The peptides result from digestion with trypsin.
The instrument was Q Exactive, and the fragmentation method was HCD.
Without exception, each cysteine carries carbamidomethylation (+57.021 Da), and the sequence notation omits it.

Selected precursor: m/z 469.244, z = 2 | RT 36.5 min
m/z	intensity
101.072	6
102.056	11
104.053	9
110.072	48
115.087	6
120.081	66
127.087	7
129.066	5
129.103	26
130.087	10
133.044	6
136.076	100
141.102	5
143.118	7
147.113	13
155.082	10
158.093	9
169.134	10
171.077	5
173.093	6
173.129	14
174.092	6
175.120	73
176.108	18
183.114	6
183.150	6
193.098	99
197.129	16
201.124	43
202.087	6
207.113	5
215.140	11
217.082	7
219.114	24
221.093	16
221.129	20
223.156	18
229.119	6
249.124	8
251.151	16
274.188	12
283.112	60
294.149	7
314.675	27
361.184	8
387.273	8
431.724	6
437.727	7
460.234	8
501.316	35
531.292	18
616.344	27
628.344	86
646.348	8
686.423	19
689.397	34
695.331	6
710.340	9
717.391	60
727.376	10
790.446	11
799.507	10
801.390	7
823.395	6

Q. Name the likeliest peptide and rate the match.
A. GYTDNLVR (prob. 0.99)

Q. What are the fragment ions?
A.
136.08,immonium Y
158.09,y1-NH3
175.12,y1
193.10,a2
221.09,b2
274.19,y2
294.15,a3
387.27,y3
431.72,y7-H2O 2+
460.23,precursor-H2O 2+
501.32,y4
616.34,y5
717.39,y6